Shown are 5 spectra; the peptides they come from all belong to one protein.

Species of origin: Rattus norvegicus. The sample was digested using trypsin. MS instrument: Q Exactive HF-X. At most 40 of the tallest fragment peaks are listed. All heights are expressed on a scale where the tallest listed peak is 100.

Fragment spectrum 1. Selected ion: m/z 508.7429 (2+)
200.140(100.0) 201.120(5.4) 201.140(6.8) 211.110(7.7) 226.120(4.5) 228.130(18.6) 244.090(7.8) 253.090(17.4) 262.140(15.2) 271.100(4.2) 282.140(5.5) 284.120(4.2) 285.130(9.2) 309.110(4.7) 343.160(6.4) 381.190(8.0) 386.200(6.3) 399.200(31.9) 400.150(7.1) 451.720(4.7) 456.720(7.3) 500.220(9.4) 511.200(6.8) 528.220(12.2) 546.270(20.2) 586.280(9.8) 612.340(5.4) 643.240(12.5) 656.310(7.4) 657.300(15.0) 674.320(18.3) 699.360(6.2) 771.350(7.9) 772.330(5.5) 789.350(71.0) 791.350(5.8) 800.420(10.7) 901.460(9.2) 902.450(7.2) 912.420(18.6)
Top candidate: NLDQFHDK (0.99)
Labelled peaks: {"a2": 200.14, "b2-17": 211.11, "b2": 228.13, "int. DQ": 244.09, "int. HD": 253.09, "y2": 262.14, "b3": 343.16, "y3-18": 381.19, "y3": 399.20, "y7^2+": 451.72, "int. DQFH": 528.22, "y4": 546.27, "y5-18": 656.31, "y5-17": 657.30, "y5": 674.32, "y6-18": 771.35, "y6-17": 772.33, "y6": 789.35, "y7": 902.45}

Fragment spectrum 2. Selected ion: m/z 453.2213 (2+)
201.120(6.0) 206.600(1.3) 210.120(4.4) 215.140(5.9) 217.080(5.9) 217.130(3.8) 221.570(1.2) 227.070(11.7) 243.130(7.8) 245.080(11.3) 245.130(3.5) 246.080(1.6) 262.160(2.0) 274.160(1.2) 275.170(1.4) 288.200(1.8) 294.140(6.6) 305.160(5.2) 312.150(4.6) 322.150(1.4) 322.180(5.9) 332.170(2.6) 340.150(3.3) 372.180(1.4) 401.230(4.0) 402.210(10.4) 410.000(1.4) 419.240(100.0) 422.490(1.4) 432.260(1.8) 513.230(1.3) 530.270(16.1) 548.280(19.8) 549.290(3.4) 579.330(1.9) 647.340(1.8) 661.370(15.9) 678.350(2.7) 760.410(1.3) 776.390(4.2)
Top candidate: EDLEPFR (0.99)
Labelled peaks: {"a2": 217.08, "b2-18": 227.07, "b2": 245.08, "int. PF": 245.13, "y2-17": 305.16, "y5-18^2+": 322.18, "b3-18": 340.15, "y3-18": 401.23, "y3-17": 402.21, "y3": 419.24, "y4-18": 530.27, "y4": 548.28, "y5": 661.37, "y6": 776.39}

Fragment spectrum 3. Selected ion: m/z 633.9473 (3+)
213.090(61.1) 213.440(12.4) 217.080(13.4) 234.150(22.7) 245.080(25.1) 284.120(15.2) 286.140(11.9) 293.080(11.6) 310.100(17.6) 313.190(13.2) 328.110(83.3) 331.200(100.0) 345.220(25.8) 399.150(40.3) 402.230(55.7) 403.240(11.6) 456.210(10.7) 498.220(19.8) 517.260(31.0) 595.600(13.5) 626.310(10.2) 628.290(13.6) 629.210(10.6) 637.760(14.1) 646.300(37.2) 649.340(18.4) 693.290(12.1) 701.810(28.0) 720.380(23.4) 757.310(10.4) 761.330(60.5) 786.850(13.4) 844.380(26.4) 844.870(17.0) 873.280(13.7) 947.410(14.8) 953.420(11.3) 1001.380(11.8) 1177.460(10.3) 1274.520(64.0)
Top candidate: DPDAVKPDDWDEDAPSK (0.99)
Labelled peaks: {"b2": 213.09, "int. DAV": 286.14, "b3-18": 310.10, "y3-18": 313.19, "b3": 328.11, "y3": 331.20, "b4": 399.15, "y4": 402.23, "int. KPDD": 456.21, "b5": 498.22, "y5": 517.26, "y16^3+": 595.60, "b6": 626.31, "y6-18": 628.29, "y11^2+": 637.76, "y6": 646.30, "y12-17^2+": 693.29, "y12^2+": 701.81, "y7": 761.33, "y14^2+": 786.85, "y15^2+": 844.38, "y8": 947.41, "b9": 953.42, "y10": 1177.46, "y11": 1274.52}

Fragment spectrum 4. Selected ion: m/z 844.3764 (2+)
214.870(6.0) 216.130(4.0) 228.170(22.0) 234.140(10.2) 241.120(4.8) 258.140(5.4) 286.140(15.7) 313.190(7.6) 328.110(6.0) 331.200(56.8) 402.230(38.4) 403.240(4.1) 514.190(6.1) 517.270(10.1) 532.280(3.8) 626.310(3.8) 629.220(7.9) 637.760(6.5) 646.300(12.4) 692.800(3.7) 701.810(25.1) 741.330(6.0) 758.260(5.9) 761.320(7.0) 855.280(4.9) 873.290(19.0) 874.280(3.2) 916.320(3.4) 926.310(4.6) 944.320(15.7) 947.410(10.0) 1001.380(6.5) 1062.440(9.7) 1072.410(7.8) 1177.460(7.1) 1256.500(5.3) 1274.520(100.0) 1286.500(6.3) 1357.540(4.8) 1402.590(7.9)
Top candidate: DAVKPDDWDEDAPSK (0.99)
Labelled peaks: {"y2-18": 216.13, "int. VK": 228.17, "a3": 258.14, "b3": 286.14, "y3-18": 313.19, "int. PDD": 328.11, "y3": 331.20, "y4": 402.23, "int. PDDW": 514.19, "y5": 517.27, "b6": 626.31, "int. PDDWD": 629.22, "y11^2+": 637.76, "y6": 646.30, "y12-18^2+": 692.80, "y12^2+": 701.81, "b7": 741.33, "int. PDDWDE": 758.26, "y7": 761.32, "y8": 947.41, "y9": 1062.44, "y10": 1177.46, "y11-18": 1256.50, "y11": 1274.52, "b11": 1286.50, "b12": 1357.54, "y12": 1402.59}

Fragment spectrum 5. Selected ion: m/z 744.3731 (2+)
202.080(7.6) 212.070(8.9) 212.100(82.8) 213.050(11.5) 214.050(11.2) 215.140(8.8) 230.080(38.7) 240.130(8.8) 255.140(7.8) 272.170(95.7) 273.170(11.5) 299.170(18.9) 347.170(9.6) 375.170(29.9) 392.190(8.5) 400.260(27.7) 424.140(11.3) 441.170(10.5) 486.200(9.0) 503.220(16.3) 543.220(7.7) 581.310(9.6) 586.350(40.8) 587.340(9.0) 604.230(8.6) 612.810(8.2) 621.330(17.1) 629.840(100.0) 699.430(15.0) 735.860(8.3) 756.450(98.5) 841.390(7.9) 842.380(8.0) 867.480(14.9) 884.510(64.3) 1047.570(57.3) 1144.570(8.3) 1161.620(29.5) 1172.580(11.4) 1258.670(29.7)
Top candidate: DNPNYQGIWKPR (0.99)
Labelled peaks: {"a2": 202.08, "b2-18": 212.07, "b2-17": 213.05, "b2": 230.08, "y2": 272.17, "int. QGI": 299.17, "y3": 400.26, "b4-17": 424.14, "b4": 441.17, "y9^2+": 581.31, "y4": 586.35, "b5": 604.23, "y10-17^2+": 621.33, "y10^2+": 629.84, "y5": 699.43, "prec-17^2+": 735.86, "y6": 756.45, "y7-17": 867.48, "y7": 884.51, "y8": 1047.57, "y9-17": 1144.57, "y9": 1161.62, "y10": 1258.67}

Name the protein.
Calnexin (Canx, P35565).

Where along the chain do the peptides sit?
NLDQFHDK (176-183), DPDAVKPDDWDEDAPSK (296-312), DAVKPDDWDEDAPSK (298-312), DNPNYQGIWKPR (390-401), EDLEPFR (410-416).

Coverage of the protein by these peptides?
Coverage: 44 of 591 residues, 7%.